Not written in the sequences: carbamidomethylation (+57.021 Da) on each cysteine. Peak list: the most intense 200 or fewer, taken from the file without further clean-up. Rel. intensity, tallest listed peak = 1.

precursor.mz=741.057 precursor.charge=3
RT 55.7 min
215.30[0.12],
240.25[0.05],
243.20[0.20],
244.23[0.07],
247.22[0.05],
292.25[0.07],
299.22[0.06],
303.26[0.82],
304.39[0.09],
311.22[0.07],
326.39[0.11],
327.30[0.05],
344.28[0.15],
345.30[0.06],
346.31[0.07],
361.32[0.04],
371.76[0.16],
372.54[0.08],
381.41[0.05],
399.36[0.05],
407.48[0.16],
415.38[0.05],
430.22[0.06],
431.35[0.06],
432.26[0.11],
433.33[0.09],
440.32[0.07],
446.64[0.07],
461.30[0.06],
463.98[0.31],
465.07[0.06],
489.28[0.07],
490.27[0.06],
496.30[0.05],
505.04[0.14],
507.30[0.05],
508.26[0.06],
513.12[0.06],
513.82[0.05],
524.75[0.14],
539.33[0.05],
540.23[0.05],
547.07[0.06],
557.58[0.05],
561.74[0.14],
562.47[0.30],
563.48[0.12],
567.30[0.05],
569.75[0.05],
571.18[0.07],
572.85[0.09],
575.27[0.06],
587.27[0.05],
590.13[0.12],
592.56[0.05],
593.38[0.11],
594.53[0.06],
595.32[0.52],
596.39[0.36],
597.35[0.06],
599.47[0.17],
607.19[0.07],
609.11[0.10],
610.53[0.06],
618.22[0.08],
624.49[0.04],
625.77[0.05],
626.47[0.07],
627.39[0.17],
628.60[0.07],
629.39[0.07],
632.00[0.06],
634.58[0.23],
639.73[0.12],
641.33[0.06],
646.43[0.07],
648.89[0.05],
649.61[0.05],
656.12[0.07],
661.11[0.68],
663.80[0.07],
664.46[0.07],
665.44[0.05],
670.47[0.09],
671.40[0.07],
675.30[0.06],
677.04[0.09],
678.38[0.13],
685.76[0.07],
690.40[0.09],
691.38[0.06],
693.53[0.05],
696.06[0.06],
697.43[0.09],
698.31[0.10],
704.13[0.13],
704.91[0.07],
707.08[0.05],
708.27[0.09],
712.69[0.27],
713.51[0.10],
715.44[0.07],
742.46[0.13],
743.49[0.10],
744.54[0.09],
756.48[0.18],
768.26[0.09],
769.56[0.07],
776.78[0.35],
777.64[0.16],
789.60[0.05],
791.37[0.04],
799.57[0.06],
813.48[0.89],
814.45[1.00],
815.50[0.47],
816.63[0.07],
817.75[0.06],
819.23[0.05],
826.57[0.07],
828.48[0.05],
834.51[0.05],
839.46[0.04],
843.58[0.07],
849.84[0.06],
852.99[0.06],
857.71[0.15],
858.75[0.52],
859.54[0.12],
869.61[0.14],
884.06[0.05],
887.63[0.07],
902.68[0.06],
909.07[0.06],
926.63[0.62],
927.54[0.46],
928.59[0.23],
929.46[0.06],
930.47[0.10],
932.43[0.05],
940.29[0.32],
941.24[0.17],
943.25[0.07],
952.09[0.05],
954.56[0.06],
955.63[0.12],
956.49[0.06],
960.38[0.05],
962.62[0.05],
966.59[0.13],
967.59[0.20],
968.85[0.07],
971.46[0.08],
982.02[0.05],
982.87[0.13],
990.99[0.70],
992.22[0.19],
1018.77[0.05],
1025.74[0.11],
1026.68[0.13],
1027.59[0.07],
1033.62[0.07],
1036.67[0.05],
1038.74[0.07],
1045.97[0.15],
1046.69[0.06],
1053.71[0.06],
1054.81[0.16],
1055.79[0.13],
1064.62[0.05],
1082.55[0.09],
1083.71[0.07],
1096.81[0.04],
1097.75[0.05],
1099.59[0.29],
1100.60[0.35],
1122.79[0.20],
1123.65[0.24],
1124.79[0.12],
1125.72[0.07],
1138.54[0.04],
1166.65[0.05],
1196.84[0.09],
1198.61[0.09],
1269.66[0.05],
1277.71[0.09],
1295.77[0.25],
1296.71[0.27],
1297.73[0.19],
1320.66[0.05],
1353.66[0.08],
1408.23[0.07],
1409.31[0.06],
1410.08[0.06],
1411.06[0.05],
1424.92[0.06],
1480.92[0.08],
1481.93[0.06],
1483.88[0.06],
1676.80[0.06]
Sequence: LETYYKATEPVIAFYEKR
Probability: 0.99
Elemental formula: C105H157N23O30; Calculated mass: 2220.1467 Da; Intensity explained: 27%; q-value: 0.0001; Residues whose order the peaks leave open: T8-E9, K17-R18
Assigned peaks: {"243.20": "b(2)", "303.26": "y(2)", "344.28": "b(3)", "371.76": "y(5) 2+", "407.48": "y(6) 2+", "432.26": "y(3)", "463.98": "y(7) 2+", "489.28": "b(4)-H2O", "507.30": "b(4)", "561.74": "y(9) 2+", "595.32": "y(4)", "670.47": "b(5)", "677.04": "y(11) 2+", "712.69": "y(12) 2+", "776.78": "y(13) 2+", "813.48": "y(6)", "869.61": "b(7)", "926.63": "y(7)", "927.54": "y(7) isotope", "1025.74": "y(8)", "1054.81": "y(17) 2+", "1099.59": "b(9)", "1122.79": "y(9)", "1277.71": "b(11)-H2O", "1295.77": "b(11)"}

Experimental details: Taxon: Sus scrofa domesticus. Experimental condition: strain: Pietrain; material: epididymal spermatozoa; health: mature fertile; fraction: gel band 14; extract: SDS extraction, SDS-PAGE in-gel tryptic digest. Proteolysis was carried out with trypsin. Fragmentation by CID; spectra measured on LTQ Orbitrap Velos. Fragment tolerance: 0.5 m/z.